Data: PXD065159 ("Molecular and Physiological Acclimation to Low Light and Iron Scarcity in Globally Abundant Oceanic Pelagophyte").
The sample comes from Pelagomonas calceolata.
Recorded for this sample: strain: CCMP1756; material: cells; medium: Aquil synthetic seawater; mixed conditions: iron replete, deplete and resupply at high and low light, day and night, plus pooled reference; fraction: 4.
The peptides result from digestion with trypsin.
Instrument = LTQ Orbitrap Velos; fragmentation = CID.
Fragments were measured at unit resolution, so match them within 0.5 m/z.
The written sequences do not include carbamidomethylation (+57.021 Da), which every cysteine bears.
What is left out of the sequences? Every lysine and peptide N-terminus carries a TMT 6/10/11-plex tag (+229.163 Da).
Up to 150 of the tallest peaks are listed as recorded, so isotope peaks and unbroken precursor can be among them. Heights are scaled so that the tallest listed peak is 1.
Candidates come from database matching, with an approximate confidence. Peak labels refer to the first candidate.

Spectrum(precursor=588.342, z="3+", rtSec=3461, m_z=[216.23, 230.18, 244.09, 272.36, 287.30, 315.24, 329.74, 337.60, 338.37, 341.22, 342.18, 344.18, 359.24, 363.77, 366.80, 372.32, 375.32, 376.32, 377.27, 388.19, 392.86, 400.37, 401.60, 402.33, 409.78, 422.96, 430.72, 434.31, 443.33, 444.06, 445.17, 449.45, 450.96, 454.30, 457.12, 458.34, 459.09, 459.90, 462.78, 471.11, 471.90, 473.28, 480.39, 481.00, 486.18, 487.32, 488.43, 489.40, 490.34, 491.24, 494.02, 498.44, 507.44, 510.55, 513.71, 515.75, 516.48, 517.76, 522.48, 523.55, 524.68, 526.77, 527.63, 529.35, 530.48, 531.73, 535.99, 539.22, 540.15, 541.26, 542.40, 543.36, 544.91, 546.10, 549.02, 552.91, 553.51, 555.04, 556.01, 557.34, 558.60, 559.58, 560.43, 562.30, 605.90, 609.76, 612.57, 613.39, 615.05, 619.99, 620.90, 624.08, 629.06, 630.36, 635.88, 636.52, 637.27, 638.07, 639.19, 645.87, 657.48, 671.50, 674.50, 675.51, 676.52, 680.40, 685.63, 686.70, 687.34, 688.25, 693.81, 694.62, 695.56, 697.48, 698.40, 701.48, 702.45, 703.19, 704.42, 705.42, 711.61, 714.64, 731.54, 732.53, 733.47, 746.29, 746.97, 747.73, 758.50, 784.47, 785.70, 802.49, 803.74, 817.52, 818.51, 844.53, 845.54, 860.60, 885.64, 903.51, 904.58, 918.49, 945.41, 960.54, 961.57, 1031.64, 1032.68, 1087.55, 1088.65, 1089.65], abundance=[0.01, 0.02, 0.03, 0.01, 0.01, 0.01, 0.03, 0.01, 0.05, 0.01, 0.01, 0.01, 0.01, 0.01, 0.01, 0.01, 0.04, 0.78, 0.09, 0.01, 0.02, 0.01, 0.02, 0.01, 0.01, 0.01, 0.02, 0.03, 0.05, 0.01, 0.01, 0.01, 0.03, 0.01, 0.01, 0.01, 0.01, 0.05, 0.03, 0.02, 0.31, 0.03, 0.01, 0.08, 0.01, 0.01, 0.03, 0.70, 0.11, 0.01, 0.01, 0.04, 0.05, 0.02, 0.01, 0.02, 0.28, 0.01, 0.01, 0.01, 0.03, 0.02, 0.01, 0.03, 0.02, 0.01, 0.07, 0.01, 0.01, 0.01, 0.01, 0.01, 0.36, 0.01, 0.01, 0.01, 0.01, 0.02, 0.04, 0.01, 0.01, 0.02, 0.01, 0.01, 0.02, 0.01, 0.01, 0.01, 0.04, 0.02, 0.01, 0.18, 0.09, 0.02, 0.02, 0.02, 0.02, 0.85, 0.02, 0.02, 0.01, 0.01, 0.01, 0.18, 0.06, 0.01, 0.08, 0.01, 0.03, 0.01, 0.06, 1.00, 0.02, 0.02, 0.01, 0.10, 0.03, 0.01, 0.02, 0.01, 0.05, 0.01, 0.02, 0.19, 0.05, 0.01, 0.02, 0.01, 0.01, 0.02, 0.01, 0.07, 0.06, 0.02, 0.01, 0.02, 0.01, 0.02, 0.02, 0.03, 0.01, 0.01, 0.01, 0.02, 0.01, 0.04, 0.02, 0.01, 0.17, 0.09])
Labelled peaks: 376.32 y1 | 377.27 y1 M+1 | 471.90 b8-H2O++ | 489.40 y2 | 490.34 y2 M+1 | 516.48 b9++ | 529.35 b3 | 544.91 b10++ | 629.06 b11-H2O++ | 630.36 b4 | 638.07 b11++ | 675.51 y3 | 676.52 y3 M+1 | 685.63 b12-H2O++ | 694.62 b12++ | 701.48 b5 | 702.45 b5 M+1 | 732.53 y4 | 733.47 y4 M+1 | 784.47 b6-H2O | 802.49 b6 | 903.51 b7 | 904.58 b7 M+1 | 1031.64 b9 | 1032.68 b9 M+1 | 1088.65 b10 | 1089.65 b10 M+1
Leading candidate: GIETATTGAGWLK
Confidence: confident, 99%
Mods: only the fixed ones
Molecular formula: C74[13C]8H133N17[15N]2O23
Theoretical neutral mass: 1762.0031 Da
Bond coverage: 9 of 12
Protein's organism: Pelagomonas calceolata
Residues the ladder does not order: G1-E3, G8-A9